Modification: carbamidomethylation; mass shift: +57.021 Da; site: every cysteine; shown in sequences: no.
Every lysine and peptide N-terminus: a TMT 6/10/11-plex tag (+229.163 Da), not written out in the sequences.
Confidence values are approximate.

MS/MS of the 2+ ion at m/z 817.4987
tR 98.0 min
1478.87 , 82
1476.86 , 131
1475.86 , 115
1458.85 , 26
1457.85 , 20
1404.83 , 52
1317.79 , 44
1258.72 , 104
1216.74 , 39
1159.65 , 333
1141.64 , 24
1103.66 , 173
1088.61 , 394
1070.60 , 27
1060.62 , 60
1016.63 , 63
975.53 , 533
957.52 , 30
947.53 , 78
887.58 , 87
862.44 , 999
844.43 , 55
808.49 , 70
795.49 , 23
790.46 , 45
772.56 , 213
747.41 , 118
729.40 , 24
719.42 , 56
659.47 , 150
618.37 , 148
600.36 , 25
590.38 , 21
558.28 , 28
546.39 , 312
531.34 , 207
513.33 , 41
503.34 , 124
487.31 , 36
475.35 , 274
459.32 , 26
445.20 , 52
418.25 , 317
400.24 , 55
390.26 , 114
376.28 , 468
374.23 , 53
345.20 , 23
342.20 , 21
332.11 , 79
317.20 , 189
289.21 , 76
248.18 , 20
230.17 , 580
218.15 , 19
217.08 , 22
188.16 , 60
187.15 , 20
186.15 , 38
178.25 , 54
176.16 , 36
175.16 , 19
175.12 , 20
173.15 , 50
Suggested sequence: STISEDLLAVK
Confidence: very high, 99%
Other possibilities: none in contention
Mods: only the fixed ones
Monoisotopic mass: 1632.9704 Da
Precursor mass error: +7.6 ppm
Share of listed intensity explained: 87%
Bond coverage: 10 of 10
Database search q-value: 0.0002
Taxon: Desulfitobacterium hafniense
Peak identities:
1478.87 , 82 = n/a
1476.86 , 131 = n/a
1475.86 , 115 = n/a
1458.85 , 26 = n/a
1457.85 , 20 = n/a
1404.83 , 52 = n/a
1317.79 , 44 = y10
1258.72 , 104 = b10
1216.74 , 39 = y9
1159.65 , 333 = b9
1141.64 , 24 = b9-H2O
1103.66 , 173 = y8
1088.61 , 394 = b8
1070.60 , 27 = b8-H2O
1060.62 , 60 = a8
1016.63 , 63 = y7
975.53 , 533 = b7
957.52 , 30 = b7-H2O
947.53 , 78 = a7
887.58 , 87 = y6
862.44 , 999 = b6
844.43 , 55 = b6-H2O
808.49 , 70 = p-H2O 2+
795.49 , 23 = n/a
790.46 , 45 = n/a
772.56 , 213 = y5
747.41 , 118 = b5
729.40 , 24 = b5-H2O
719.42 , 56 = a5
659.47 , 150 = y4
618.37 , 148 = b4
600.36 , 25 = b4-H2O
590.38 , 21 = a4
558.28 , 28 = n/a
546.39 , 312 = y3
531.34 , 207 = b3
513.33 , 41 = b3-H2O
503.34 , 124 = a3
487.31 , 36 = n/a
475.35 , 274 = y2
459.32 , 26 = n/a
445.20 , 52 = internal-ISED
418.25 , 317 = b2
400.24 , 55 = b2-H2O
390.26 , 114 = a2
376.28 , 468 = y1
374.23 , 53 = n/a
345.20 , 23 = n/a
342.20 , 21 = internal-DLL
332.11 , 79 = internal-SED
317.20 , 189 = b1
289.21 , 76 = a1
248.18 , 20 = n/a
230.17 , 580 = cleaved tag
218.15 , 19 = n/a
217.08 , 22 = internal-SE
188.16 , 60 = n/a
187.15 , 20 = n/a
186.15 , 38 = n/a
178.25 , 54 = n/a
176.16 , 36 = n/a
175.16 , 19 = n/a
175.12 , 20 = n/a
173.15 , 50 = n/a

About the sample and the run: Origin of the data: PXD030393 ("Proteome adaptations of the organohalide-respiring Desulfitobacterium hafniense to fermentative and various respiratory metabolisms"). The sample was obtained from Desulfitobacterium hafniense DCB-2. Experimental condition: strain: DCB-2; material: cells; extract: OFF-Gel peptide fraction; fraction: 02. Peptides were generated by digestion with trypsin. Acquired on Orbitrap Fusion Lumos with HCD.